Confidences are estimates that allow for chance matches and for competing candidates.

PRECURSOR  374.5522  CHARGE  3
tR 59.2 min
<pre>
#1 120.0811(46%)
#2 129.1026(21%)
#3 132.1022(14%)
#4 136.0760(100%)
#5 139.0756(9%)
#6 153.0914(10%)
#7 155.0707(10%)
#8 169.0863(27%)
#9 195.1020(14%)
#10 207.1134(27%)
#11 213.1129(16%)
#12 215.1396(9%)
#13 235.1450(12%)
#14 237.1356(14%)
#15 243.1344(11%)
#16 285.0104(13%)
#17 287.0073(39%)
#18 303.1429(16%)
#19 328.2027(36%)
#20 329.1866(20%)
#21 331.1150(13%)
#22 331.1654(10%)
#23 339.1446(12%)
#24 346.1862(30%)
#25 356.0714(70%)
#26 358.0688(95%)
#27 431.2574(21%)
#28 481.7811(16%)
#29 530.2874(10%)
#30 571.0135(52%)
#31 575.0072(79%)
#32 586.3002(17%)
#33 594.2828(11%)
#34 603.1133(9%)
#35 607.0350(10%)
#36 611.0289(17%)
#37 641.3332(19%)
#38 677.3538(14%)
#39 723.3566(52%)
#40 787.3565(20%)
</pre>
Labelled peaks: y1 at 132.1022, b5^2 at 346.1862, y2-H2O at 215.1396, b2-NH3 at 303.1429, Y immonium at 136.0760
Sequences that fit:
  RYTNRVVTL	highly likely, 90%
Modifications: none
Molecular formula: C49H84N16O14
Precursor error: -0.5 ppm
Share of listed intensity explained: 16%
Bond coverage: 2 of 8
Observed mass: 1120.635 Da

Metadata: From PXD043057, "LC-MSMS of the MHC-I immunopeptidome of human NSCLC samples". Derived from Homo sapiens. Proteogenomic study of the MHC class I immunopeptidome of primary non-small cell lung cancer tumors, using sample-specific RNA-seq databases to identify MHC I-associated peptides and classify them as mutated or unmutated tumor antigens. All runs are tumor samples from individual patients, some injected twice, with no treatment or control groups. Experimental condition: material: lung tumor tissue; clinical group: non-small cell lung carcinoma; extract: MHC class I immunoprecipitation (W6/32), eluted peptides. Data were acquired on peptides that had not been treated with a protease. The peptides were measured on orbitrap.